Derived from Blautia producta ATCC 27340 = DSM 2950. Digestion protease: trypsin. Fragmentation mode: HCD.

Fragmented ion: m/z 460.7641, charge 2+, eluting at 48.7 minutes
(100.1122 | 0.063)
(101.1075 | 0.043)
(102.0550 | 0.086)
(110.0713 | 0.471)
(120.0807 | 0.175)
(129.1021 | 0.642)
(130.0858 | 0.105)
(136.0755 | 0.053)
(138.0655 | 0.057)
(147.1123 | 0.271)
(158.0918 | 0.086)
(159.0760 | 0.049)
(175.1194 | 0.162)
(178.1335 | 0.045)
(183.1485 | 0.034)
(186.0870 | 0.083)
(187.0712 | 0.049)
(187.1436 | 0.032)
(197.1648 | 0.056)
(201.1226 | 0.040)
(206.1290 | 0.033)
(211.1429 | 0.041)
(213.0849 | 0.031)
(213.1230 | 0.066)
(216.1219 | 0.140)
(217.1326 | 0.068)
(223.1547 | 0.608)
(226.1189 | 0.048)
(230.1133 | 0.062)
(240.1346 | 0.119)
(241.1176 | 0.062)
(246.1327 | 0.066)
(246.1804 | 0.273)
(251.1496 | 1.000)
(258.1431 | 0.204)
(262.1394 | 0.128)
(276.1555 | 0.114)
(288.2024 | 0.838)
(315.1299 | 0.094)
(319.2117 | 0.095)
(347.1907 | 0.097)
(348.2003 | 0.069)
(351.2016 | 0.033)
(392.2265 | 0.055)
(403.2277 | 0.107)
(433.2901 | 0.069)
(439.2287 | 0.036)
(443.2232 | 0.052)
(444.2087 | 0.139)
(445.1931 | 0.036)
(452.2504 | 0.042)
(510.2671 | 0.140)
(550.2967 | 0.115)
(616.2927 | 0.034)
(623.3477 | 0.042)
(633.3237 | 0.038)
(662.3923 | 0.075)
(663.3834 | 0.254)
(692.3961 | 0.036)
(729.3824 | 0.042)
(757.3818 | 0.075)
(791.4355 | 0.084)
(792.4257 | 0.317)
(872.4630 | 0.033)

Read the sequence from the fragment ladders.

Converting the precursor at m/z 460.7641 (2+) to neutral mass gives 919.514 Da.

From a start of water plus a proton (19.018), the y ions read from the C-terminal end:
y1 175.1194: +156.1016 = R
y2 288.2024: +113.0830 = L/I
y3 403.2277: +115.0253 = perhaps D
y4 550.2967: +147.0690 = F
y5 663.3834: +113.0867 = L/I
y6 792.4257: +129.0423 = E
From the last y ion to the intact peptide (MH+): 128.10 = K

Reading from the N-terminal end, the b series starts at a proton (1.007):
b2 258.1431: +257.1358 = maybe A + W, or E + K, or R + T; order not shown
b ion 633.3237: +375.1806 = a gap, left open
MH+ less water exceeds the last b ion by 269.19, corresponding to maybe L/I + R; order not shown

The steps fix KELF<gap 115.0253>LR, where a mass stands for residues that they leave open. Each L may be isoleucine.

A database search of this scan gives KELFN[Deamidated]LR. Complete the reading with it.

The gap of 115.0253 is N[Deamidated], calculated 115.027.
Calculated mass 919.513 Da; observed 919.514 Da.

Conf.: 0.99
Fragment annotation: [(175.1194, "y1"), (288.2024, "y2"), (403.2277, "y3"), (550.2967, "y4"), (663.3834, "y5"), (792.4257, "y6"), (258.1431, "b2"), (633.3237, "b5"), (158.0918, "y1-NH3"), (240.1346, "b2-H2O"), (241.1176, "b2-NH3"), (616.2927, "b5-NH3"), (729.3824, "b6-NH3"), (101.1075, "a1"), (452.2504, "precursor-NH3++"), (102.0550, "imm E"), (120.0807, "imm F")]